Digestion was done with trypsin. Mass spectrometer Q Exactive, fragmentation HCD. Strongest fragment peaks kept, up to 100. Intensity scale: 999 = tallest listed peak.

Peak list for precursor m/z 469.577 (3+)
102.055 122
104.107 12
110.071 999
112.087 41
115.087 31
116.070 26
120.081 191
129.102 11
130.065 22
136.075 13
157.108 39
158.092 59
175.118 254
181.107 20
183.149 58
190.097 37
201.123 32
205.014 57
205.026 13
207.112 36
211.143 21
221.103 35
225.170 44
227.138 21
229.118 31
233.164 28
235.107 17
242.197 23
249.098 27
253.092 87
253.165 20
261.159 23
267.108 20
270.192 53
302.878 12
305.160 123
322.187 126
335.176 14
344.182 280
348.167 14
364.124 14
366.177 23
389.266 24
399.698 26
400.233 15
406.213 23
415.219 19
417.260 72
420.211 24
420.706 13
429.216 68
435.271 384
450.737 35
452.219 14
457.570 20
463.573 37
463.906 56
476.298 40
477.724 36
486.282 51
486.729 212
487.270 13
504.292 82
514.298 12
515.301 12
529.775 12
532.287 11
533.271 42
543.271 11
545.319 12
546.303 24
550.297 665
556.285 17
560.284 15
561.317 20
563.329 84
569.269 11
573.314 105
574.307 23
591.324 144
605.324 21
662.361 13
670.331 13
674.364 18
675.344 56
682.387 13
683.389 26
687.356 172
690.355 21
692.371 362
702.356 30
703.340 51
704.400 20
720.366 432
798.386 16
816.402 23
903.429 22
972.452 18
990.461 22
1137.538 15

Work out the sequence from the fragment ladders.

The precursor's neutral mass is 1405.709 Da, given m/z 469.577 and charge 3+.

With water plus a proton (19.018) as the starting point, the y ladder from the C-terminus reads:
y1 175.118: +156.100 = R
y2 322.187: +147.069 = F
y3 435.271: +113.084 = L/I
y4 550.297: +115.026 = D
y5 687.356: +137.059 = H
y6 816.402: +129.046 = E
y7 903.429: +87.027 = S
y8 990.461: +87.032 = S
y9 1137.538: +147.077 = F
Remaining mass between the last y ion and MH+: 269.18 = a gap that could be L/I + R

b ladder from the N-terminus, baseline proton = 1.007:
b2 270.192: +269.185 = a gap that could be L/I + R
b3 417.260: +147.068 = F
b4 504.292: +87.032 = S
b5 591.324: +87.032 = S
b6 720.366: +129.042 = E
b8 972.452: +252.086 = a gap that could be D + H
MH+ - H2O - last b ion: 416.25 = an unassigned stretch

These steps get as far as <269.185>FSSEHDLFR, leaving the gaps open. I and L are not distinguished.

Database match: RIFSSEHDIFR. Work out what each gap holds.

269.185: RI, 269.185 by calculation
The peptide's calculated mass is 1405.710 Da.

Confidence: firm
Peak assignments: y1 at 175.118, y2 at 322.187, y3 at 435.271, y4 at 550.297, y5 at 687.356, y5++ at 344.182, y6 at 816.402, y7 at 903.429, y7++ at 452.219, y8 at 990.461, y9 at 1137.538, y9++ at 569.269, b2 at 270.192, b3 at 417.260, b4 at 504.292, b5 at 591.324, b6 at 720.366, b7++ at 429.216, b8 at 972.452, b8++ at 486.729, b9++ at 543.271, y1-H2O at 157.108, y1-NH3 at 158.092, y2-NH3 at 305.160, y4-H2O at 532.287, y4-NH3 at 533.271, y5-NH3 at 670.331, y5-H2O++ at 335.176, y6-H2O at 798.386, y6-H2O++ at 399.698, b2-NH3 at 253.165, b3-NH3 at 400.233, b4-H2O at 486.282, b4-NH3 at 487.270, b5-H2O at 573.314, b6-H2O at 702.356, b6-NH3 at 703.340, b7-H2O++ at 420.211, b7-NH3++ at 420.706, b8-H2O++ at 477.724, a2 at 242.197, a3 at 389.266, a4 at 476.298, a5 at 563.329, a6 at 692.371, parent-H2O+++ at 463.573, parent-NH3+++ at 463.906, internal-DI-CO at 201.123, internal-FS-CO at 207.112, internal-DI at 229.118, internal-IF-CO at 233.164, internal-FS at 235.107, internal-EH-H2O at 249.098, internal-HD at 253.092, internal-IF at 261.159, internal-EH at 267.108, internal-HDI at 366.177, imm E at 102.055, imm H at 110.071, imm R-NH3 at 112.087, imm F at 120.081